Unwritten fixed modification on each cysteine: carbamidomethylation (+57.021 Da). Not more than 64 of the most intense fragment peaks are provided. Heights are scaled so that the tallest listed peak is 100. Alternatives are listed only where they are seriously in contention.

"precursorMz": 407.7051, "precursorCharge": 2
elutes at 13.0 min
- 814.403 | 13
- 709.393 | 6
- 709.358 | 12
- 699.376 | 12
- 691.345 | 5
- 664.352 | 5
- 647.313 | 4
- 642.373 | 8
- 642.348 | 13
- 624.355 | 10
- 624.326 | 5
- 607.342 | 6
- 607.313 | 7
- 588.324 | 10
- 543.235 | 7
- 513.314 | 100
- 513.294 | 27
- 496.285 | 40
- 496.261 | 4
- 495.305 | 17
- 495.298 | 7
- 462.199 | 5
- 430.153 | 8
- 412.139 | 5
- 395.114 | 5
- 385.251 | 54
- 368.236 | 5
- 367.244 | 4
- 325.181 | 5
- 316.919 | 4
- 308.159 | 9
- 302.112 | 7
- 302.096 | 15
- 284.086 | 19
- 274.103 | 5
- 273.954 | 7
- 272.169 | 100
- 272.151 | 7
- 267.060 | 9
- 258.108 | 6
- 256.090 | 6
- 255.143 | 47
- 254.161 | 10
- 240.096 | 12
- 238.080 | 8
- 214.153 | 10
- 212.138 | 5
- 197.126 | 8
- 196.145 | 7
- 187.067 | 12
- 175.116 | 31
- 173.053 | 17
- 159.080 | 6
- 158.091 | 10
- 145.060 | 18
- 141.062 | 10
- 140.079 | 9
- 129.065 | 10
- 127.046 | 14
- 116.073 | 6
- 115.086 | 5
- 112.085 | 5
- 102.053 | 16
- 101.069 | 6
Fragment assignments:
y1	175.116
y2	272.169
y3	385.251
y4	513.314
y5	642.348
y6	699.376
b2	173.053
b3	302.096
b4	430.153
b5	543.235
y1-NH3	158.091
y2-H2O	254.161
y2-NH3	255.143
y3-H2O	367.244
y4-H2O	495.298
y4-NH3	496.285
b3-H2O	284.086
b4-H2O	412.139
a2	145.060
a3	274.103
EQ-H2O internal	240.096
EQ internal	258.108
Q immonium	101.069
E immonium	102.053
R-NH3 immonium	112.085
Likeliest peptide: DGEQLPR 0.99
Modifications: none | Chemical formula: C33H55N11O13 | Theoretical neutral mass: 813.3981 Da | Matched intensity: 64% | Cleavages seen: 6 of 6 | Observed mass: 813.396 Da

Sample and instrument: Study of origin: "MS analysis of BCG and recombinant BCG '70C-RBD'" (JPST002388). Experimental condition: organism: Mycobacterium bovis BCG; medium: Sauton medium; extract: SDS-PAGE gel band, in-gel trypsin digest. The peptides result from digestion with trypsin. Acquired on TripleTOF 5600.